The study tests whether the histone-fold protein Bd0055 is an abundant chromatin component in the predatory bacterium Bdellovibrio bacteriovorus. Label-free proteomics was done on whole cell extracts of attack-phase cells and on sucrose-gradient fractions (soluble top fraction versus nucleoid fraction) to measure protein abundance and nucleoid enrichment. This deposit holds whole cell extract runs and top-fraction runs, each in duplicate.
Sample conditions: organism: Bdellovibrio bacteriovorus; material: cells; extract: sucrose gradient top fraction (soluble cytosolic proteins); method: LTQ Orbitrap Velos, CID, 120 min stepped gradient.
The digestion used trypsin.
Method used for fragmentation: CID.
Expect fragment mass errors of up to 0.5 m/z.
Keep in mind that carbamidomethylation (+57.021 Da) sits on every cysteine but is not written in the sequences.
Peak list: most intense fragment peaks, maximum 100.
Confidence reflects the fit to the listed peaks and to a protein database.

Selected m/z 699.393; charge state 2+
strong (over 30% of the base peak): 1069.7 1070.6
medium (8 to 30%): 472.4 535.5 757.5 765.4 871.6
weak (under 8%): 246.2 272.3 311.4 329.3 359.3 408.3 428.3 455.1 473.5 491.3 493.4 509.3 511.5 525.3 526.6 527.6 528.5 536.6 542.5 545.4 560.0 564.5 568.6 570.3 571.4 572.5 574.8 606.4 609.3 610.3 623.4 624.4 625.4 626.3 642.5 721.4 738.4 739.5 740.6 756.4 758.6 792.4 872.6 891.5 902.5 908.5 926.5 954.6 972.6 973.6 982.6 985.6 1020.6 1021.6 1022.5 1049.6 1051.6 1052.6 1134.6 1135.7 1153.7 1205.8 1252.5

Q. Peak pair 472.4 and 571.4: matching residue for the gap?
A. The two peaks differ by 99.0; this matches valine (V), residue mass 99.1.

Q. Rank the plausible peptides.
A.
1) EAKPTNDAVLIAR (high, 99%)

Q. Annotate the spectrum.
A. y_2 = 246.2, y_3 = 359.3, y_4 = 472.4, y_5 = 571.4, y_7 = 757.5, y_8 = 871.6, y_9 = 972.6, y_10 = 1069.7, y_10 2+ = 535.5, b_7 = 756.4, y_10-H2O = 1051.6, y_10-NH3 = 1052.6, b_3-H2O = 311.4, b_7-H2O = 738.4, b_9-H2O = 908.5, b_10-H2O = 1021.6, y_4 iso1 = 473.5, y_5 iso1 = 572.5, y_7 iso1 = 758.6, y_8 iso1 = 872.6, y_9 iso1 = 973.6, y_10 iso1 = 1070.6

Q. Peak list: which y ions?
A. y2, y3, y4, y5, y7, y8, y9 and y10.

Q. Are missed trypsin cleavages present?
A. It has none.